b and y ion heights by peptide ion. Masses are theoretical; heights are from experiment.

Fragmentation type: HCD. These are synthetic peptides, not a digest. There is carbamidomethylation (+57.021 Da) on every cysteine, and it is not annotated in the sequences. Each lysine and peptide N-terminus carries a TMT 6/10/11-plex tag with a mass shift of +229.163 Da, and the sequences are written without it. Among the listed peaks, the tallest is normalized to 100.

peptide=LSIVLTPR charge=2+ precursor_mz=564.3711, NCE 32
(175.119, 44) = y(1)
(272.172, 51) = y(2)
(343.254, 60) = b(1)
(373.219, 12) = y(3)
(430.286, 46) = b(2)
(486.303, 16) = y(4)
(543.370, 100) = b(3)

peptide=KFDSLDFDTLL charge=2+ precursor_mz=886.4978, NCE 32
(245.186, 5) = y(2)
(525.323, 6) = b(5) 2+
(582.837, 58) = b(6) 2+
(587.428, 3) = b(1)
(656.371, 12) = b(7) 2+
(713.885, 100) = b(8) 2+
(764.408, 69) = b(9) 2+
(820.950, 19) = b(10) 2+
(849.523, 5) = b(3)
(936.555, 1) = b(4)
(1049.640, 1) = b(5)
(1164.667, 4) = b(6)
(1311.735, 1) = b(7)
(1426.762, 3) = b(8)

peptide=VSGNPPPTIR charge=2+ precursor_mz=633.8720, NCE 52
(175.119, 63) = y(1)
(288.203, 9) = y(2)
(329.239, 24) = b(1)
(340.708, 1) = y(6) 2+
(416.271, 20) = b(2)
(473.292, 36) = b(3)
(486.303, 6) = y(4)
(583.356, 9) = y(5)
(587.335, 100) = b(4)
(680.409, 16) = y(6)
(684.388, 3) = b(5)
(794.452, 1) = y(7)
(938.505, 3) = y(9)

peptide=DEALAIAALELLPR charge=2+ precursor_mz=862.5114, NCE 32
(175.119, 14) = y(1)
(272.172, 56) = y(2)
(345.197, 74) = b(1)
(385.256, 16) = y(3)
(474.240, 85) = b(2)
(498.340, 77) = y(4)
(545.277, 79) = b(3)
(627.382, 15) = y(5)
(658.361, 86) = b(4)
(729.398, 100) = b(5)
(740.466, 13) = y(6)
(811.504, 33) = y(7)
(842.482, 77) = b(6)
(882.541, 68) = y(8)
(913.519, 47) = b(7)
(984.556, 44) = b(8)
(995.625, 46) = y(9)
(1066.662, 68) = y(10)
(1097.640, 17) = b(9)
(1179.746, 35) = y(11)
(1226.683, 40) = b(10)
(1250.783, 41) = y(12)
(1339.767, 19) = b(11)
(1379.826, 26) = y(13)
(1452.851, 12) = b(12)

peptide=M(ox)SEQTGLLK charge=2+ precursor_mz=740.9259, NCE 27
(376.276, 100) = y(1)
(377.206, 39) = b(1)
(464.238, 10) = b(2)
(489.360, 39) = y(2)
(593.280, 29) = b(3)
(602.444, 11) = y(3)
(659.465, 30) = y(4)
(721.339, 16) = b(4)
(760.513, 28) = y(5)
(822.386, 13) = b(5)
(888.572, 30) = y(6)
(992.492, 16) = b(7)
(1017.614, 19) = y(7)
(1104.646, 29) = y(8)

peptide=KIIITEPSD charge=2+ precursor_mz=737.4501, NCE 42
(134.045, 7) = y(1)
(221.077, 62) = y(2)
(318.130, 88) = y(3)
(463.844, 83) = b(4) 2+
(514.368, 43) = b(5) 2+
(578.889, 14) = b(6) 2+
(587.428, 100) = b(1)
(700.512, 60) = b(2)
(813.596, 48) = b(3)
(926.680, 17) = b(4)
(1027.728, 10) = b(5)
(1156.771, 2) = b(6)

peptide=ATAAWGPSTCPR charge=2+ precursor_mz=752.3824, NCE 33
(175.119, 13) = y(1)
(272.172, 28) = y(2)
(301.207, 79) = b(1)
(402.255, 52) = b(2)
(432.202, 9) = y(3)
(473.292, 62) = b(3)
(533.250, 6) = y(4)
(544.329, 100) = b(4)
(620.282, 3) = y(5)
(717.335, 27) = y(6)
(774.356, 68) = y(7)
(787.430, 51) = b(6)
(960.436, 38) = y(8)
(971.515, 8) = b(8)
(1031.473, 25) = y(9)
(1072.562, 6) = b(9)
(1102.510, 22) = y(10)
(1203.557, 35) = y(11)
(1232.593, 10) = b(10)